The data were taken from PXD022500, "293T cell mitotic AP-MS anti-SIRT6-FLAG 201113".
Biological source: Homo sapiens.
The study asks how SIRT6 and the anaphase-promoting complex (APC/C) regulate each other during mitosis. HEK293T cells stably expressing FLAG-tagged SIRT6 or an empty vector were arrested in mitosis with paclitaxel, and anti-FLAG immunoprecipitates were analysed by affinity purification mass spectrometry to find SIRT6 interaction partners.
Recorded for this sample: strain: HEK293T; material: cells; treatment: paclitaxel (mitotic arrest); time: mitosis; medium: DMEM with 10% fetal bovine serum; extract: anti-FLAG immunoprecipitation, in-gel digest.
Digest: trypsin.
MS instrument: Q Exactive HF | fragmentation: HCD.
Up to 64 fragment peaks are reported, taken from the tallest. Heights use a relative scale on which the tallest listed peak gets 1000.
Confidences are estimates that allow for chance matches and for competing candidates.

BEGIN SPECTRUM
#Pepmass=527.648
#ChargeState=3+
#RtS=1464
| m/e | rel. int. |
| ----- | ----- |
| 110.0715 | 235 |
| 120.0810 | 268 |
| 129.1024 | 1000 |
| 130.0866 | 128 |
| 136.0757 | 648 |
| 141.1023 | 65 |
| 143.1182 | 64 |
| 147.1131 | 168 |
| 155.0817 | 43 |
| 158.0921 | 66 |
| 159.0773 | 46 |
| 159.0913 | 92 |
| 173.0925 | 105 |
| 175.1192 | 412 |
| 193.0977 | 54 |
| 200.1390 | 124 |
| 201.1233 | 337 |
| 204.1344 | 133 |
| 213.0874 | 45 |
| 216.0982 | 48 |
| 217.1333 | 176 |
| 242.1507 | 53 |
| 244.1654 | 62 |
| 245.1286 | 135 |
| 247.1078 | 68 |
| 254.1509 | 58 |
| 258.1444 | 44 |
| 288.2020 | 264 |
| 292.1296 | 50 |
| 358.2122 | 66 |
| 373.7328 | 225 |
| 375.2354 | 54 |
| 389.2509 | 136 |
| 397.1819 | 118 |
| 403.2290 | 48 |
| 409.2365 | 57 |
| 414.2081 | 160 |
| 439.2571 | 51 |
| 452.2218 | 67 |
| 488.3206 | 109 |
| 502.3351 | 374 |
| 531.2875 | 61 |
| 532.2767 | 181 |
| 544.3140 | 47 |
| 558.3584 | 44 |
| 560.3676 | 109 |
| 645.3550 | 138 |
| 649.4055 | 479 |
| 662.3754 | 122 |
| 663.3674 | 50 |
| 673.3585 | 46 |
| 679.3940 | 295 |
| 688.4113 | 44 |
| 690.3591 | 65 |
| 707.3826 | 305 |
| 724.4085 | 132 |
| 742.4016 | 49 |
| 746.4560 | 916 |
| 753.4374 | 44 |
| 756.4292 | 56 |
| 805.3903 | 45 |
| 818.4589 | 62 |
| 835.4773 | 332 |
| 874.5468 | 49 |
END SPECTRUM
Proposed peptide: QERPPVKPFILTR (prob. 99%)
Cleavages seen: 7 of 12
Protein: Immunoglobulin-binding protein 1 (IGBP1, P78318)
Protein positions: 235-247
Organism: Homo sapiens
Neutral mass: 1579.922 Da
Residues whose order the peaks leave open: Q1-R3, P4-V6, L11-T12
Identified fragments: {"immonium F": 120.0810, "y1-17": 158.0921, "y1": 175.1192, "internal PFI": 358.2122, "y6^2+": 373.7328, "y3": 389.2509, "b3-17": 397.1819, "b7-18^2+": 409.2365, "b3": 414.2081, "y4": 502.3351, "y5": 649.4055, "b6-17": 690.3591, "b6": 707.3826, "y6": 746.4560, "b7-17": 818.4589, "b7": 835.4773, "y7": 874.5468}